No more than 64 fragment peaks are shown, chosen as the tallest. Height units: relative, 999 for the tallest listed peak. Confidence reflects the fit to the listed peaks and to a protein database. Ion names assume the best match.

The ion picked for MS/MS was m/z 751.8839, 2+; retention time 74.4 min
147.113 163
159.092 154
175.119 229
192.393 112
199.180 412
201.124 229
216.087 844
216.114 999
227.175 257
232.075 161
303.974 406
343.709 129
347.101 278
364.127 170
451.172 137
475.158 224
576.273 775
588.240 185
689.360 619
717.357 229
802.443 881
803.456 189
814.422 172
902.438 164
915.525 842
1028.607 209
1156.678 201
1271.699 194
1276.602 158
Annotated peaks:
175.119: y1
199.180: internal LL-CO
227.175: internal LL
232.075: b2
347.101: b3
475.158: b4
576.273: y5
588.240: b5
689.360: y6
802.443: y7
814.422: b7
915.525: y8
1028.607: y9
1156.678: y10
1271.699: y11
Top hit: C(cam)ADQLLLLGQTDR (confidence 99%)
PTMs: carbamidomethylation on C1
Chemical formula: C62H107N19O22S
Theoretical neutral mass: 1501.7559 Da
Precursor mass error: -1.7 ppm
Bond coverage: 8 of 12
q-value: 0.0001
Taxon: Danio rerio
Observed mass: 1501.753 Da
Order not shown by the fragments: C1-A2, G9-D12

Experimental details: The sample is from Danio rerio. The sample: material: photoreceptor outer segments (retina); genotype: bbs1 knockout; time: adult, 5 months; extract: sucrose gradient enriched outer segments. The protease here was trypsin. The mass spectrometer used was Q Exactive HF, with HCD as the fragmentation method.